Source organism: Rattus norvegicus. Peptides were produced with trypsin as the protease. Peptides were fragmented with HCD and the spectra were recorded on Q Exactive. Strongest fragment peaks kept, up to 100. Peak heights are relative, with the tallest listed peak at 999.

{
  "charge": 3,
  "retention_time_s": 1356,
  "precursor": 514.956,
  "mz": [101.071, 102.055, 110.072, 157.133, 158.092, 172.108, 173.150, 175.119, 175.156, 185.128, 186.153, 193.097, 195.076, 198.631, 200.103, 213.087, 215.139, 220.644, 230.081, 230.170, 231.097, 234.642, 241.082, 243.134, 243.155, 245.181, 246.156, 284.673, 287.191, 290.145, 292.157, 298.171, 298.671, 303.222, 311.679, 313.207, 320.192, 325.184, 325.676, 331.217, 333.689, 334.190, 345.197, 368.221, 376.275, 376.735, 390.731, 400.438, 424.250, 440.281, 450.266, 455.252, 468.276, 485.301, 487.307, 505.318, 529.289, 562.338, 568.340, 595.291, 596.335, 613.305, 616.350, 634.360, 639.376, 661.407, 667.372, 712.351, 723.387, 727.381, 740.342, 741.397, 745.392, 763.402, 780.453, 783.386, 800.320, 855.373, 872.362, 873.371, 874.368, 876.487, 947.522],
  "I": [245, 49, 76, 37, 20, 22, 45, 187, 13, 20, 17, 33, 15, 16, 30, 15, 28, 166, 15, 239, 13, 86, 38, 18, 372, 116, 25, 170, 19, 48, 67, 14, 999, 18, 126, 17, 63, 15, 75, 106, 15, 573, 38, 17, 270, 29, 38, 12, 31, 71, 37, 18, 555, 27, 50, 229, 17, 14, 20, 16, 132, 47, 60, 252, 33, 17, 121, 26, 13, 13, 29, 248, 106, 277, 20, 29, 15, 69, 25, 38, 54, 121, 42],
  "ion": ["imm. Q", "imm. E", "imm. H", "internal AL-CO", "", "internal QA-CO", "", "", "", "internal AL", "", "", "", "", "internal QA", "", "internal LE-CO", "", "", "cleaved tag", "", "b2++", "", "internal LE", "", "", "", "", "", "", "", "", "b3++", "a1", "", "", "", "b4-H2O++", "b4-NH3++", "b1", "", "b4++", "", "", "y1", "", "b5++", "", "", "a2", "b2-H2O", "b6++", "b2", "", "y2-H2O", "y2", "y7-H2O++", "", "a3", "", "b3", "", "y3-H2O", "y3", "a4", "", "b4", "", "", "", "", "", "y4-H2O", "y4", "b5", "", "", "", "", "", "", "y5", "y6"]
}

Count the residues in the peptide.
It has 9 residues.

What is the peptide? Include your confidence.
#1 (tmt)-THQALEEEK(tmt) (confidence 99%)

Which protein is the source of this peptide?
Guanylate cyclase soluble subunit alpha-2 (Gucy1a2, Q9WVI4), residues 477 to 485 (not unique: other genes encoding it, 1).

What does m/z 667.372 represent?
What appears at m/z 667.372 is b4, namely the first 4 residues (THQA), charge 1+.